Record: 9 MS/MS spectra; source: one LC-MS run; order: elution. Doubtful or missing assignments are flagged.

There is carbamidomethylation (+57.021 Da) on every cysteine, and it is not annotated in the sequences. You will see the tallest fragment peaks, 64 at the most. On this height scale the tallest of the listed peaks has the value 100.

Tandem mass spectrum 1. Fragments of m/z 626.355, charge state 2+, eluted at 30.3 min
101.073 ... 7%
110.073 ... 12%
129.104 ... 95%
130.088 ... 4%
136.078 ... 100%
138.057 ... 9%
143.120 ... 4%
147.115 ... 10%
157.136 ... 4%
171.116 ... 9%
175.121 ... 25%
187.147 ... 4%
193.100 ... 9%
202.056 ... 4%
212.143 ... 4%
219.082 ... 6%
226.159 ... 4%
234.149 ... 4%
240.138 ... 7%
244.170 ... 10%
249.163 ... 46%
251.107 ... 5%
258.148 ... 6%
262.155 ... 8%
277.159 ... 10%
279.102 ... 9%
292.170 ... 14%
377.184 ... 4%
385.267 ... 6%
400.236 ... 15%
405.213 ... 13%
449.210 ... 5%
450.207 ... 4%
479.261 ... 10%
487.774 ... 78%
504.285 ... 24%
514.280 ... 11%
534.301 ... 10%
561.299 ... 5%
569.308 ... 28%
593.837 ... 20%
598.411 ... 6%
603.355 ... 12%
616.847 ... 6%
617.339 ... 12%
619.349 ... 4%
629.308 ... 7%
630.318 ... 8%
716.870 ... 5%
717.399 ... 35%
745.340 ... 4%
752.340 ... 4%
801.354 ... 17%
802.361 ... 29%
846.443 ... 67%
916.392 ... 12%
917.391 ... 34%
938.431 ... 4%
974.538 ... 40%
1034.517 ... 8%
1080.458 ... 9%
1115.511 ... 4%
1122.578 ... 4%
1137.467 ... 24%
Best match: LYKENVVTER picked at isotope +1
Confidence: firm
Annotated peaks:
175.121,y1
405.213,y3
504.285,y4
603.355,y5
717.399,y6
846.443,y7
974.538,y8
487.774,y8(2+)
569.308,y9(2+)
277.159,b2
534.301,b4
479.261,y8-NH3(2+)
249.163,a2
616.847,precursor-H2O(2+)
617.339,precursor-NH3(2+)
240.138,internal KE-H2O
258.148,internal KE
292.170,internal YK
136.078,imm Y

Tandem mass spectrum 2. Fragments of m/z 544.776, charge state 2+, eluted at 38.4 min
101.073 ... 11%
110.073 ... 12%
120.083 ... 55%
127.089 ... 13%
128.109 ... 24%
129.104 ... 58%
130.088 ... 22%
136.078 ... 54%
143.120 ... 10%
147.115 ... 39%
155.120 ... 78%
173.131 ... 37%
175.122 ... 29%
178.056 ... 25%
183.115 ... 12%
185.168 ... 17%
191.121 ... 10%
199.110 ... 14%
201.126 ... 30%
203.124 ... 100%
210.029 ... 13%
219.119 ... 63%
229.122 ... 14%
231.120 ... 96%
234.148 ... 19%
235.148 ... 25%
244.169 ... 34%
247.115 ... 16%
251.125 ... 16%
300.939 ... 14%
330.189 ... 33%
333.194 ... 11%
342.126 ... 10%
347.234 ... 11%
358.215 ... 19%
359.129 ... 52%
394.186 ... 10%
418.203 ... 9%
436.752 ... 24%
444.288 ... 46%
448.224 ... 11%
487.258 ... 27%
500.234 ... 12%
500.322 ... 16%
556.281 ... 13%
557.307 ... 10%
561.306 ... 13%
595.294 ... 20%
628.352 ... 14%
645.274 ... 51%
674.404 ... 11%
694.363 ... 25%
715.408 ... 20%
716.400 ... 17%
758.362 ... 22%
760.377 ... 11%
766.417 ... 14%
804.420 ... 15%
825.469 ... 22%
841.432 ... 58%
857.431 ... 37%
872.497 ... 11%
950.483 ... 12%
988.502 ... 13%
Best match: M(ox)VFVEQYR picked at isotope +1
Confidence: tentative
Annotated peaks:
175.122,y1
595.294,y4
694.363,y5
841.432,y6
247.115,b2
394.186,b3
183.115,b2-CH4SO
330.189,b3-CH4SO
219.119,a2
101.073,imm Q
120.083,imm F
136.078,imm Y

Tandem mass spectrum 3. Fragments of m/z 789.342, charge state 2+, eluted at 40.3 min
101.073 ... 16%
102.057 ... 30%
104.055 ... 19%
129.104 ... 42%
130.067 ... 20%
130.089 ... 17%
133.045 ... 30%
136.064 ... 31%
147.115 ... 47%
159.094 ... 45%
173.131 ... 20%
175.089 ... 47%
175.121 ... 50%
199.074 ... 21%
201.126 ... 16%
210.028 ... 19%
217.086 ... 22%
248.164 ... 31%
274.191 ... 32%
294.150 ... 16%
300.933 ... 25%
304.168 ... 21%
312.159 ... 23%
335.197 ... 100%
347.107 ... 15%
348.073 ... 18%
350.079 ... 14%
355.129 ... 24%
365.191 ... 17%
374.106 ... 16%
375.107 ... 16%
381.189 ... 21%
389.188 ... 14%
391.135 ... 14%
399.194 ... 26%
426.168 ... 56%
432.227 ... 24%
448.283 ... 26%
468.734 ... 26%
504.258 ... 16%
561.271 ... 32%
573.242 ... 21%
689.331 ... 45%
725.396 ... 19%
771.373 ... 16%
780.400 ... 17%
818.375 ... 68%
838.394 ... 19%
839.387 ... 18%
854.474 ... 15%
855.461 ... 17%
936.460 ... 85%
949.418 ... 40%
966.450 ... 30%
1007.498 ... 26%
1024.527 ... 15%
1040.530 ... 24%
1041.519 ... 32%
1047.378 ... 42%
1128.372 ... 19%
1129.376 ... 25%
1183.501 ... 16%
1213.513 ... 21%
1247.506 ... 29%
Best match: ESISIDDCYEAM(ox)K picked at isotope +1
Confidence: firm
From protein: Octanoyl-[GcvH]:protein N-octanoyltransferase (lipL, A0A1D2LSS1) | Location: 111-123
Annotated peaks:
147.115,y1
294.150,y2
365.191,y3
1047.378,y8
1247.506,y10
217.086,b2
129.104,y1-H2O
130.089,y1-NH3
1183.501,y10-CH4SO
199.074,b2-H2O
312.159,b3-H2O
399.194,b4-H2O
102.057,a1
104.055,imm M
133.045,imm C(cam)

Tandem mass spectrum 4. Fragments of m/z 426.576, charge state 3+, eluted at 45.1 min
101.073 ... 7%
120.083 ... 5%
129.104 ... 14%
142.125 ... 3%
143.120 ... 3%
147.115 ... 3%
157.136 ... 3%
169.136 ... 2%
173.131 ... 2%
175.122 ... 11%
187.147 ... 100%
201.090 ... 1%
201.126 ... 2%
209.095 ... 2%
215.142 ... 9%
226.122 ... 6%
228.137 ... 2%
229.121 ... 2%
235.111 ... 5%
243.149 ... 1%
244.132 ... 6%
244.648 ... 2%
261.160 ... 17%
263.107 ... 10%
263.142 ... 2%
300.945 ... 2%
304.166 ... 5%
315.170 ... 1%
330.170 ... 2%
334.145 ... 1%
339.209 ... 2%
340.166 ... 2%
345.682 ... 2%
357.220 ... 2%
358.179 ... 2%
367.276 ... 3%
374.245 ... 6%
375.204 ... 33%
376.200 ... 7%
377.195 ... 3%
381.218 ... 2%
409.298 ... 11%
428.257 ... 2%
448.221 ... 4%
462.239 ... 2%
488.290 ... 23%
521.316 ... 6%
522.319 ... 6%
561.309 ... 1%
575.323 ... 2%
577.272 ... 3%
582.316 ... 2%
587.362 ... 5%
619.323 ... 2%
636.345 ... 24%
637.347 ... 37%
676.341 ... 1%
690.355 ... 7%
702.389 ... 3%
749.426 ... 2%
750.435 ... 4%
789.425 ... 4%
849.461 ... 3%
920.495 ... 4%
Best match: IDKAFDVLAER picked at isotope +1
Confidence: firm
Annotated peaks:
175.122,y1
304.166,y2
375.204,y3
488.290,y4
244.648,y4(2+)
587.362,y5
702.389,y6
849.461,y7
920.495,y8
582.316,y10(2+)
229.121,b2
357.220,b3
428.257,b4
575.323,b5
690.355,b6
345.682,b6(2+)
789.425,b7
358.179,y3-NH3
339.209,b3-H2O
201.126,a2
315.170,internal DKA
334.145,internal AFD
462.239,internal DKAF
120.083,imm F

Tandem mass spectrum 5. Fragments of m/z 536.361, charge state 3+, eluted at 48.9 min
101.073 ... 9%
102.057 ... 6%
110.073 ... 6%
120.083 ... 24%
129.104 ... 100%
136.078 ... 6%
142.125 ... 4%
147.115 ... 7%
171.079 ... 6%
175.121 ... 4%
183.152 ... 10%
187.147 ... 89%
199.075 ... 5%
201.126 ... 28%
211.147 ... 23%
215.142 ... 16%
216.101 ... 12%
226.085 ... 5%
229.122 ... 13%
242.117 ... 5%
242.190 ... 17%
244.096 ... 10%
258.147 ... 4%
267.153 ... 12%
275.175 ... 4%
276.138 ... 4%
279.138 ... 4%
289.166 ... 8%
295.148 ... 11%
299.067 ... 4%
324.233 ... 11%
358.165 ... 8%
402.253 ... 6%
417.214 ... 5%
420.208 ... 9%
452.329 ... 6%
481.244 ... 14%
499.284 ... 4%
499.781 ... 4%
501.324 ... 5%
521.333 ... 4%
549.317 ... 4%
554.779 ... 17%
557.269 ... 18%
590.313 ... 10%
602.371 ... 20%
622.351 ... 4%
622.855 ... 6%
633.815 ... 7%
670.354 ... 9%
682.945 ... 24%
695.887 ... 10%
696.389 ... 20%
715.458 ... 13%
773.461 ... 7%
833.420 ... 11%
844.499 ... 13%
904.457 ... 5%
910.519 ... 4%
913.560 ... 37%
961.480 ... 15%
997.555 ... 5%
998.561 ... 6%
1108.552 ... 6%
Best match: IKPLLKPLLTISNR picked at isotope +1
Confidence: good
From protein: Epoxyqueuosine reductase (queG, A0A1D2KBD5) | Location: 268-281
Annotated peaks:
175.121,y1
289.166,y2
913.560,y8
521.333,y9(2+)
682.945,y12(2+)
242.190,b2
452.329,b4

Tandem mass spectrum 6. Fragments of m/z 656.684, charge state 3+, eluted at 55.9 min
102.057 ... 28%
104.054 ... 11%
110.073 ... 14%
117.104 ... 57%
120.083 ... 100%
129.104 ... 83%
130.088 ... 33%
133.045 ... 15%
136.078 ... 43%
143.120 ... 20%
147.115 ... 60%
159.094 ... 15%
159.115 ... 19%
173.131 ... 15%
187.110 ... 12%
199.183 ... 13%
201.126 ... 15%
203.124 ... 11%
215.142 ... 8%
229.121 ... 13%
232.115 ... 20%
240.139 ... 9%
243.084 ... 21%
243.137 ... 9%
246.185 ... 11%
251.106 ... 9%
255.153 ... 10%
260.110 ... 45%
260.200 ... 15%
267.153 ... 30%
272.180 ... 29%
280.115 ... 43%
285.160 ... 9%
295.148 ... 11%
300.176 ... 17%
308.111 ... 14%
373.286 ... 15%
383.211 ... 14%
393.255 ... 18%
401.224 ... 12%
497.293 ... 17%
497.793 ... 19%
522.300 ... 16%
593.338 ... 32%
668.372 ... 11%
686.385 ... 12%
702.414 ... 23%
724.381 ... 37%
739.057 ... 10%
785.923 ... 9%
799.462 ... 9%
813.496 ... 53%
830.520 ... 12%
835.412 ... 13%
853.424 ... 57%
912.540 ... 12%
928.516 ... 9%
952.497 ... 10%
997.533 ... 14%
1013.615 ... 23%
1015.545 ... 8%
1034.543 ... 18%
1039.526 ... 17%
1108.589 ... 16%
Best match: EKVIESLESVEMAEFVK picked at isotope +1
Confidence: firm
Annotated peaks:
147.115,y1
246.185,y2
393.255,y3
522.300,y4
593.338,y5
724.381,y6
853.424,y7
952.497,y8
1039.526,y9
300.176,b5(2+)
686.385,b6
799.462,b7
928.516,b8
1015.545,b9
129.104,y1-H2O
130.088,y1-NH3
835.412,y7-H2O
240.139,b2-H2O
668.372,b6-H2O
997.533,b9-H2O
102.057,a1
104.054,imm M
120.083,imm F

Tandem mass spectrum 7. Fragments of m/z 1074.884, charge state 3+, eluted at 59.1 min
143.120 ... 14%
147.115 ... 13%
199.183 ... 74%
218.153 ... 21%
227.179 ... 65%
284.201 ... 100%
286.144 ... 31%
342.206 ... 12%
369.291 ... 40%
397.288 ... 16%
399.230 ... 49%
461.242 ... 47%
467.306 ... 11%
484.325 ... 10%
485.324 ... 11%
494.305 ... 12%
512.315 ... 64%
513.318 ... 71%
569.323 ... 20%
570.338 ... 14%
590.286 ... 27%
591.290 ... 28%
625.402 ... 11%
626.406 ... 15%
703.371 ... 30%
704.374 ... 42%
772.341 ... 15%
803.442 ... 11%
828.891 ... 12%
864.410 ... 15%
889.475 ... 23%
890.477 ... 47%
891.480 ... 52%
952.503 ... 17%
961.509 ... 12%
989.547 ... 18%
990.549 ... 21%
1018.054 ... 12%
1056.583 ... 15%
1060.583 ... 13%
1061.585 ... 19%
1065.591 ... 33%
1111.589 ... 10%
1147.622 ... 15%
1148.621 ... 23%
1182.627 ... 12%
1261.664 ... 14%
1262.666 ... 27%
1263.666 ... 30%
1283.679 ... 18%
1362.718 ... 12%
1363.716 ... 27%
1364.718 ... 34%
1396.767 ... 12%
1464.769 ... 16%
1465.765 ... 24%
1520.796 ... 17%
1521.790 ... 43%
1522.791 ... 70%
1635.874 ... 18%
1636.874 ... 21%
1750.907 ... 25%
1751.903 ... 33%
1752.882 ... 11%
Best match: AYATHEGDTGSPEVQIAVLTADINSLN(deam)GHLK
Confidence: fair
Annotated peaks:
147.115,y1
1111.589,y10
1182.627,y11
1283.679,y12
1396.767,y13
772.341,b15(2+)
828.891,b16(2+)
864.410,b17(2+)

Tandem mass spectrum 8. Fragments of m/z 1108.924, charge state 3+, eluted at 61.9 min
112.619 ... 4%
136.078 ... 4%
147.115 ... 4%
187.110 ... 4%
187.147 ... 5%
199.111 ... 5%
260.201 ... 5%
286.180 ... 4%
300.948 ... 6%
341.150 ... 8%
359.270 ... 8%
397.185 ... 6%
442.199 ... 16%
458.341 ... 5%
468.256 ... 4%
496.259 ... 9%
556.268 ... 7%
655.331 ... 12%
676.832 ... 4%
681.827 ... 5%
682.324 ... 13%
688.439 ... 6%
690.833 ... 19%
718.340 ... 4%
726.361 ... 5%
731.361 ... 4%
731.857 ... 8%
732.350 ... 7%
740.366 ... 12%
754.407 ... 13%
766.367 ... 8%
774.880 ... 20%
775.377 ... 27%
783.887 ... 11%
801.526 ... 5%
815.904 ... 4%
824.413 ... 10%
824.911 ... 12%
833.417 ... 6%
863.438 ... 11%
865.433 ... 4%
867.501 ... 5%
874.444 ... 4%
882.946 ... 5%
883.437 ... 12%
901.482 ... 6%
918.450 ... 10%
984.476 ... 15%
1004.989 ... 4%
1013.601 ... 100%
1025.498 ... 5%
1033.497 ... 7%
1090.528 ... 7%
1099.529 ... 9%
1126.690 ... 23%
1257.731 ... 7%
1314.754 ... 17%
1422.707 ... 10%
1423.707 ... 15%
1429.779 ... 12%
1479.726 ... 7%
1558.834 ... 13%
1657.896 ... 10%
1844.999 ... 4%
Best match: TPENPKSETPNNAVSVVEDGMIPDITEVVIK picked at isotope +2
Confidence: good
From protein: Ethanolamine ammonia-lyase small subunit (eutC, A0A1D2LYJ2) | Location: 25-55
Annotated peaks:
147.115,y1
260.201,y2
359.270,y3
458.341,y4
688.439,y6
801.526,y7
1013.601,y9
1126.690,y10
1257.731,y11
1314.754,y12
1429.779,y13
1558.834,y14
1657.896,y15
199.111,b2
442.199,b4
984.476,b9
690.833,b13(2+)
1479.726,b14
740.366,b14(2+)
783.887,b15(2+)
833.417,b16(2+)
882.946,b17(2+)
1004.989,b19(2+)
1033.497,b20(2+)
681.827,b13-H2O(2+)
682.324,b13-NH3(2+)
731.361,b14-H2O(2+)
731.857,b14-NH3(2+)
774.880,b15-H2O(2+)
775.377,b15-NH3(2+)
824.413,b16-H2O(2+)
824.911,b16-NH3(2+)
874.444,b17-NH3(2+)
187.110,internal VS
286.180,internal VSV
341.150,internal PEN
496.259,internal PNNAV
556.268,internal PDITE

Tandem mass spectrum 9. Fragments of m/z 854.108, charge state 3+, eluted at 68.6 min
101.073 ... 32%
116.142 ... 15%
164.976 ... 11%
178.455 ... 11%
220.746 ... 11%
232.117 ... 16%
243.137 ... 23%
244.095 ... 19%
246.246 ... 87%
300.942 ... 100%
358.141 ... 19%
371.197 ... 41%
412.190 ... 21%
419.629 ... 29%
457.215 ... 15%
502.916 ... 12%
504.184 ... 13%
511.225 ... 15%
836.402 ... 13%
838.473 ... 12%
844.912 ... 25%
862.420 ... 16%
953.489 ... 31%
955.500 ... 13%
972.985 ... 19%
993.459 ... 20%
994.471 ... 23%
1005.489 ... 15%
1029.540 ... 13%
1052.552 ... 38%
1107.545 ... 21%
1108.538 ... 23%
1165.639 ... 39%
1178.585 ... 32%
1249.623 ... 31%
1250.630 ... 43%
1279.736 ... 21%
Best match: IEQMIDAMDAYIIVDDLNHLAR picked at isotope +1
Confidence: good
Annotated peaks:
838.473,y7
953.489,y8
1052.552,y9
1165.639,y10
972.985,y17(2+)
1029.540,y18(2+)
243.137,b2
371.197,b3
101.073,imm Q

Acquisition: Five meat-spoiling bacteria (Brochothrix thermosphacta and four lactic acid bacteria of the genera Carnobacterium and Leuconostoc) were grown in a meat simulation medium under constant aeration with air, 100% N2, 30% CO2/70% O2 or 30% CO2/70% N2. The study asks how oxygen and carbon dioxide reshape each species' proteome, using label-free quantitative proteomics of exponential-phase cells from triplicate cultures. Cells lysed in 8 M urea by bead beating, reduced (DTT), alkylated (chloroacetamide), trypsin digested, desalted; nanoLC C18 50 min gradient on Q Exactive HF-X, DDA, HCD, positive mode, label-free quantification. The sample: material: bacterial cells; medium: meat simulation medium; time: exponential growth phase. The protease here was trypsin. The instrument in this experiment was Q Exactive HF-X; ions were fragmented by HCD.